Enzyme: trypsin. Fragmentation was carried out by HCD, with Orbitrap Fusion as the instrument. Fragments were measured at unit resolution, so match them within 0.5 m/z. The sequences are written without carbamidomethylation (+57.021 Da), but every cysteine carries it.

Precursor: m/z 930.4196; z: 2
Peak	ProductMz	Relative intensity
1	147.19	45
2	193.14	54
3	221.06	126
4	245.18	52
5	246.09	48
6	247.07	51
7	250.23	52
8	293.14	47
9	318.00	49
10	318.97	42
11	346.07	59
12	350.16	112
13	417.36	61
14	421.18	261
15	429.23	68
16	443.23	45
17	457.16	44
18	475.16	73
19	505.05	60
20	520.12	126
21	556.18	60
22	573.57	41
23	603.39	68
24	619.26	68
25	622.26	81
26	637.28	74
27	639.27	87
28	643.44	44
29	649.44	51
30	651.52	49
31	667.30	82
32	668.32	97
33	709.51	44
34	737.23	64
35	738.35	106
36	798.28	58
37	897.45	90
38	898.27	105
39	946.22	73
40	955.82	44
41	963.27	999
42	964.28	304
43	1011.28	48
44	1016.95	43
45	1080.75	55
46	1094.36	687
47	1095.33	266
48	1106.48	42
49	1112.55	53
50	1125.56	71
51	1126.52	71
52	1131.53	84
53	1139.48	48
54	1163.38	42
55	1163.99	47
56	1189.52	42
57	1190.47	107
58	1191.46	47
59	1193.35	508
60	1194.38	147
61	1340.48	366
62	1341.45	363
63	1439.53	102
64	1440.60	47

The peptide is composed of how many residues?
16 residues long.

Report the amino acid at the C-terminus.
The residue is arginine (R).

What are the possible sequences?
GYEAVFVMPETMSNER
Certainty: 99%

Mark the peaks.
{"193.14": "a2", "221.06": "b2", "350.16": "b3", "421.18": "b4", "505.05": "y4", "520.12": "b5", "619.26": "y5-NH3", "639.27": "a6", "667.30": "b6", "737.23": "y6", "738.35": "a7", "897.45": "b8", "946.22": "y8-NH3", "963.27": "y8", "964.28": "y8 isotope", "1094.36": "y9", "1095.33": "y9 isotope", "1193.35": "y10", "1194.38": "y10 isotope", "1340.48": "y11", "1341.45": "y11 isotope", "1439.53": "y12", "1440.60": "y12 isotope"}

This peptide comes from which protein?
Cysteine synthase (cysK, D6GPW2), residues 86 to 101.